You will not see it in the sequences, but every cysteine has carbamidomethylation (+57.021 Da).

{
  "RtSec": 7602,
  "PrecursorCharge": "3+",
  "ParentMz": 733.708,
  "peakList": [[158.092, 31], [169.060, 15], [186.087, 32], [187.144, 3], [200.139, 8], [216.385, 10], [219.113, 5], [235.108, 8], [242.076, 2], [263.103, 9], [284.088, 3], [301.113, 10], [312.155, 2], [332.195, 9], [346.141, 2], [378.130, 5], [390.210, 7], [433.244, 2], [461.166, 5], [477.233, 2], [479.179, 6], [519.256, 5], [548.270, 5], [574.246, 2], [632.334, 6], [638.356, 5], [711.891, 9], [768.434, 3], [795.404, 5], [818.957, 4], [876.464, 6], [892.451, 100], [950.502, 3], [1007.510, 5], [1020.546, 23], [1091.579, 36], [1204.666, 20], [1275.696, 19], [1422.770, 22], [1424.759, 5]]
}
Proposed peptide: NADFDTIFALAKPYLESAGR
Confidence: almost certain
Mods: none
Chemical formula: C100H151N25O31
Calculated mass: 2198.1008 Da
Cleavages seen: 15 of 19
From protein: Glutamate--tRNA ligase (gltX, Q8DVX9)
Organism: Streptococcus mutans
Observed mass: 2198.102 Da
Stretches of unproven order: N1-A2, S17-R20
Peak labels:
y8 892.45
y10 1091.58
b2 186.09
a2 158.09
y9 1020.55
y13 1422.77
y11 1204.67
y12 1275.70
b2-NH3 169.06
b3 301.11
int. DF 263.10
y13^2 711.89
int. IFA 332.20
int. AK 200.14
int. DF-CO 235.11
y4 390.21
y16^2 876.46
y6 632.33
int. DFDT 479.18
y12^2 638.36
y18^2 1007.51
int. DFD 378.13
y7 795.40
y5 519.26
int. FA 219.11
y15^2 818.96
y14^2 768.43
b3-NH3 284.09
int. TIFA 433.24
int. FDTI 477.23

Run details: The analysed material came from Streptococcus mutans serotype C. The sample: material: cytoplasmic membrane; medium: Terleckyj defined medium; genotype: sfp deletion. Proteolysis was carried out with trypsin. Acquired on Q Exactive HF.